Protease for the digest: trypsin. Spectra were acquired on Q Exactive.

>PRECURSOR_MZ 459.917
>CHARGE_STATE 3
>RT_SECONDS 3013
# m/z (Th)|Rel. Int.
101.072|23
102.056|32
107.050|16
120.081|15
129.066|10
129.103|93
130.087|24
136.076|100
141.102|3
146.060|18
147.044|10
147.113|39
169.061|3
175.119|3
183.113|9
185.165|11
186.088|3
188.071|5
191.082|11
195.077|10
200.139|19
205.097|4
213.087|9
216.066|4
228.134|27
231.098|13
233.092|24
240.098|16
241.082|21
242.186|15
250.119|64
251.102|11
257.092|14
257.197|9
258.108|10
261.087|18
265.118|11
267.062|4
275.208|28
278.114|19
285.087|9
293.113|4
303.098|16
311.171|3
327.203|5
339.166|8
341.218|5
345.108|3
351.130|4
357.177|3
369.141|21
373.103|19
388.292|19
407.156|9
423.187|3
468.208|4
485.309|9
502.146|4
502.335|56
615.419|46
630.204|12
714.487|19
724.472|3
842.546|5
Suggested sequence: NYEEQVINLKK
Conf.: 0.99
Lower-ranked matches: none
Molecular formula: C61H100N16O20
Theoretical neutral mass: 1376.7300 Da
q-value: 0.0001
Stretches of unproven order: N1-Y2
Peaks accounted for:
- 147.113: y1 +K
- 275.208: y2 +K
- 388.292: y3 +L
- 502.335: y4 +N
- 615.419: y5 +I
- 714.487: y6 +V
- 842.546: y7 +Q
- 278.114: b2 +NY
- 407.156: b3 +E
- 129.103: y1-H2O
- 130.087: y1-NH3
- 257.197: y2-H2O
- 485.309: y4-NH3
- 261.087: b2-NH3
- 250.119: a2
- 200.139: internal-QV-CO
- 228.134: internal-QV
- 240.098: internal-EQ-H2O
- 242.186: internal-LK
- 258.108: internal-EQ
- 265.118: internal-YE-CO
- 293.113: internal-YE
- 327.203: internal-VIN
- 339.166: internal-EQV-H2O
- 341.218: internal-QVI
- 357.177: internal-EQV
- 101.072: imm Q
- 102.056: imm E
- 136.076: imm Y